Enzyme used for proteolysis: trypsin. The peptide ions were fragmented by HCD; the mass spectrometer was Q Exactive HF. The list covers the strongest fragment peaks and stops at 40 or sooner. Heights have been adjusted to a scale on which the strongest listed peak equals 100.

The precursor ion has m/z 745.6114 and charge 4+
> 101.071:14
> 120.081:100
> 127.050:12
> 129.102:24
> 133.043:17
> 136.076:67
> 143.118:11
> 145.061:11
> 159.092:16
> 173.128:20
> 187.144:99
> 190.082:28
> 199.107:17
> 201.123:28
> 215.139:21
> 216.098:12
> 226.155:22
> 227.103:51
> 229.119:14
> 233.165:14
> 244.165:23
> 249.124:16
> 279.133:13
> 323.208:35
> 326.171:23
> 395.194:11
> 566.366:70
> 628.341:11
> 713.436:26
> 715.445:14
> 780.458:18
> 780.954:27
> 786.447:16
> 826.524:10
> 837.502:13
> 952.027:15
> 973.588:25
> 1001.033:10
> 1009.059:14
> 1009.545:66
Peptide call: [+57.0215]-DC[+57.0215]GC[+57.0215]KPC[+57.0215]IC[+57.0215]TVPEVSSVFIFPPKPK
ID confidence: 0.25
Also possible: D[+57.0215]C[+57.0215]GC[+57.0215]KPC[+57.0215]IC[+57.0215]TVPEVSSVFIFPPKPK 0.05; DC[+57.0215]GC[+57.0215]K[+57.0215]PC[+57.0215]IC[+57.0215]TVPEVSSVFIFPPKPK 0.05
Fragment annotation for the leading candidate:
m/z 120.081: immonium F
m/z 566.366: y5+
m/z 323.208: int(PPK)
m/z 713.436: y6+
m/z 973.588: y8+
m/z 129.102: y1-H2O+
m/z 326.171: int(VPE)
m/z 244.165: y2+
m/z 226.155: y2-H2O+
m/z 133.043: immonium C(cam)
m/z 786.447: y14++
m/z 145.061: a1+
m/z 826.524: y7+